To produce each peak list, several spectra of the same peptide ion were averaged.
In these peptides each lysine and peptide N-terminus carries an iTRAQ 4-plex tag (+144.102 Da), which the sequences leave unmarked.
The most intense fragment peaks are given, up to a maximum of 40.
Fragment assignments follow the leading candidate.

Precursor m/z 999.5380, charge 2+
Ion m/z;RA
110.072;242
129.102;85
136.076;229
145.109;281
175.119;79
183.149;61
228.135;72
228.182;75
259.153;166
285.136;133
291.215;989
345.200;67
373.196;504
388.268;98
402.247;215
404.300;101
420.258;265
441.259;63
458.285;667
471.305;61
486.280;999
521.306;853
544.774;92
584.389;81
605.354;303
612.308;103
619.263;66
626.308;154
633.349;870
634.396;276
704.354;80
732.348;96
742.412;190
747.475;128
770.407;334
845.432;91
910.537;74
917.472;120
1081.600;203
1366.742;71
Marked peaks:
291.22,y1
420.26,y2
521.31,y3
634.40,y4
747.48,y5
910.54,y6
1081.60,y8
259.15,b1
373.20,b2
486.28,b3
633.35,b4
770.41,b5
917.47,b6
544.77,b8++
626.31,b9++
402.25,y2-H2O
845.43,b13-H2O++
345.20,a2
458.29,a3
605.35,a4
742.41,a5
228.14,internal NL
285.14,internal FH
110.07,immonium H
136.08,immonium Y
145.11,tag ion
Call: NNLFHFGNYLITEK
Est. probability: 0.99
PTMs: only the fixed ones; Monoisotopic mass: 1997.0614 Da

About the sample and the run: Sampled organism(s): Plasmodium falciparum. Tandem mass spectra were obtained by HCD.